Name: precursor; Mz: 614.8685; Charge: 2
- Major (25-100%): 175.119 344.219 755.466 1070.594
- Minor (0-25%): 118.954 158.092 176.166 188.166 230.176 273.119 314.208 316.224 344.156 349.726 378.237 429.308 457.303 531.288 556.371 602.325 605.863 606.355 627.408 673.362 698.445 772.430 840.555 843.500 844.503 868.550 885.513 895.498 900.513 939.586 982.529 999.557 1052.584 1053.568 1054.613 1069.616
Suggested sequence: (+229.16)-NIVAAGLADR
Match confidence: 0.99
Mods: a TMT 6/10/11-plex tag on the N-terminus; Calculated monoisotopic mass: 1227.7138 Da; Share of listed intensity explained: 63%; Cleavages seen: 9 of 9; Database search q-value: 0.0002; From protein: S-adenosylmethionine synthase (metK, P0A819); Protein positions: 285-294; Taxon: Escherichia coli; Observed mass: 1227.722 Da
Ions assigned:
m/z 158.092: y1-NH3
m/z 175.119: y1
m/z 273.119: y2-NH3
m/z 316.224: a1
m/z 344.156: y3-NH3
m/z 344.219: b1
m/z 429.308: a2
m/z 457.303: b2
m/z 531.288: y5
m/z 556.371: b3
m/z 602.325: y6
m/z 605.863: parent-H2O 2+
m/z 606.355: parent-NH3 2+
m/z 627.408: b4
m/z 673.362: y7
m/z 698.445: b5
m/z 755.466: b6
m/z 772.430: y8
m/z 840.555: a7
m/z 868.550: b7
m/z 885.513: y9
m/z 939.586: b8
m/z 1054.613: b9

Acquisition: This one is from Escherichia coli. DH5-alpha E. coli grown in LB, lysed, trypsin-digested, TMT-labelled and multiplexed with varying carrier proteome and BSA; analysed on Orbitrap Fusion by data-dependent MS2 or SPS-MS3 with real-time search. Sample conditions: strain: DH5-alpha; material: cell lysate digest; medium: LB broth. The peptides come from proteins digested with trypsin. These are HCD spectra acquired on Orbitrap Fusion.